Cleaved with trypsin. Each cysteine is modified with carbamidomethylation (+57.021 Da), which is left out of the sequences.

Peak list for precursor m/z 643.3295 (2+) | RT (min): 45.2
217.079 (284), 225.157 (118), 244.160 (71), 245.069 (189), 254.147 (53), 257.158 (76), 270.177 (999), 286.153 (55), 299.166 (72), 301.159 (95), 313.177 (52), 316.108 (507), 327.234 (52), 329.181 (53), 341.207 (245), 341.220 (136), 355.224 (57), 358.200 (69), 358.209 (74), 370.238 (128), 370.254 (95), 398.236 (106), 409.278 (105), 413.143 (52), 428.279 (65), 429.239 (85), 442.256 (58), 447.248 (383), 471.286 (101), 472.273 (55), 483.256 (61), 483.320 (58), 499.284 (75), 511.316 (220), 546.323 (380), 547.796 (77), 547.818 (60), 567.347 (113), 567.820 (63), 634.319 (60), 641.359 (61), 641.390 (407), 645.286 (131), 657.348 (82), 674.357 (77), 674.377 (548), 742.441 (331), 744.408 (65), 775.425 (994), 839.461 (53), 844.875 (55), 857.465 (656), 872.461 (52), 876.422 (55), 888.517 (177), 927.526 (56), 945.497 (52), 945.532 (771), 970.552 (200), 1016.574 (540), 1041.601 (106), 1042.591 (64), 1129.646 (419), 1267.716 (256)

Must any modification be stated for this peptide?
No, none.

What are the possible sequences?
DEALDTGLLNPK, 0.99

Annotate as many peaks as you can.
{"a2": 217.079, "y2": 244.160, "b3": 316.108, "y3": 358.209, "y8^2": 429.239, "y4": 471.286, "y5-NH3": 567.347, "precursor-H2O^2": 634.319, "y6": 641.390, "y7": 742.441, "y8-H2O": 839.461, "y8": 857.465, "y9": 970.552, "y10": 1041.601}
Probable second peptide in the scan: GVLAGLTQVSNVK, 2+, precursor 643.37. Ions: b3 270.177, b5 398.236, y5 546.323, y6 674.377, y7 775.425, y9 945.532, y10 1016.574, y11 1129.646